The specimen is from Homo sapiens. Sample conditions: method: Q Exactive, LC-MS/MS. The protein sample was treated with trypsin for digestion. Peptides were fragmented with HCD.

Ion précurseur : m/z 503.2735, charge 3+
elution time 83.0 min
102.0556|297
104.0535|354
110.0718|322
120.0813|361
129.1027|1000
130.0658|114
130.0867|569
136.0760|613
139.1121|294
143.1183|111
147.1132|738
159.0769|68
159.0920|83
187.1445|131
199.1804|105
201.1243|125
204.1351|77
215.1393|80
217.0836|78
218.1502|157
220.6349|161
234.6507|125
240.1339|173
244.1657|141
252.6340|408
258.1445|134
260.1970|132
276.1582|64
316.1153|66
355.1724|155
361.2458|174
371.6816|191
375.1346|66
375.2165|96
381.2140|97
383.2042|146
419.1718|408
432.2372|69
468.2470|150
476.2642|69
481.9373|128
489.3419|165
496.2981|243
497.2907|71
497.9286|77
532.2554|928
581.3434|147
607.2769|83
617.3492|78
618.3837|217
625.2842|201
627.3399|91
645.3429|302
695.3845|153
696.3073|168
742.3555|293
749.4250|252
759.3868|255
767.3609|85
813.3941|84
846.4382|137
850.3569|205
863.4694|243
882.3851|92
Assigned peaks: y1 = 147.1132; y2 = 260.1970; y3 = 361.2458; y4 = 489.3419; y5 = 618.3837; y6 = 749.4250; y6^2 = 375.2165; y7 = 863.4694; y7^2 = 432.2372; b3 = 419.1718; b4 = 532.2554; b5 = 645.3429; b6 = 759.3868; y1-H2O = 129.1027; y1-NH3 = 130.0867; y7-NH3 = 846.4382; b3-CH4SO = 355.1724; b5-CH4SO = 581.3434; b6-CH4SO = 695.3845; b6-NH3 = 742.3555; b6-NH3^2 = 371.6816; a5 = 617.3492; precursor-CH4SO^3 = 481.9373; TL-CO internal = 187.1445; TL internal = 215.1393; EK-H2O internal = 240.1339; EK internal = 258.1445; NME internal = 375.1346; imm E = 102.0556; imm M = 104.0535
Best candidate: M[Oxidation]RDILNMEKTLK [0.99]
Chemical formula: C63H114N18O20S2 | Mass error: +5.9 ppm | Intensity explained: 60% | Taxon: Homo sapiens | Residues whose order the peaks leave open: M1-D3